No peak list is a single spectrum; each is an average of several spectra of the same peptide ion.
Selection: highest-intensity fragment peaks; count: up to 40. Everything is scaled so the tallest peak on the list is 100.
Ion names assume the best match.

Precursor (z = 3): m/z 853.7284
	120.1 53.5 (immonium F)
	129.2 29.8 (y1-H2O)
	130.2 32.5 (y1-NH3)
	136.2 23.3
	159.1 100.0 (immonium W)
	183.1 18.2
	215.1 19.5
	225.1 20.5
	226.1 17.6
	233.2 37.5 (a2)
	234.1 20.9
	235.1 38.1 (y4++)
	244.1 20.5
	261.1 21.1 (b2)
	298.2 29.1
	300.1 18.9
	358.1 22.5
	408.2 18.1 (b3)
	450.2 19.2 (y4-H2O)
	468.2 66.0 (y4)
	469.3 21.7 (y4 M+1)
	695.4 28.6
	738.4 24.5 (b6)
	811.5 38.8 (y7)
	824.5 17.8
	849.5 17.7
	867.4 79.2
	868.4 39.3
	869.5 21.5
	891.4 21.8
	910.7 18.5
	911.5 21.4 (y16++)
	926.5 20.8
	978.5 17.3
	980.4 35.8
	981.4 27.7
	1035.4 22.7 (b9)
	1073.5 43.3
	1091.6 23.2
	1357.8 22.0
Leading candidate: LFM[Oxidation]SENPAELEDWLGDLN[Deamidated]PHSK
Posterior probability: 0.60
Other candidates: LFM[Oxidation]SEN[Deamidated]PAELEDWLGDLNPHSK, 0.30

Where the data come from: The sample under study is from Zea mays. Fragmentation method: HCD. The fragment scans are low resolution (about ±0.5 m/z).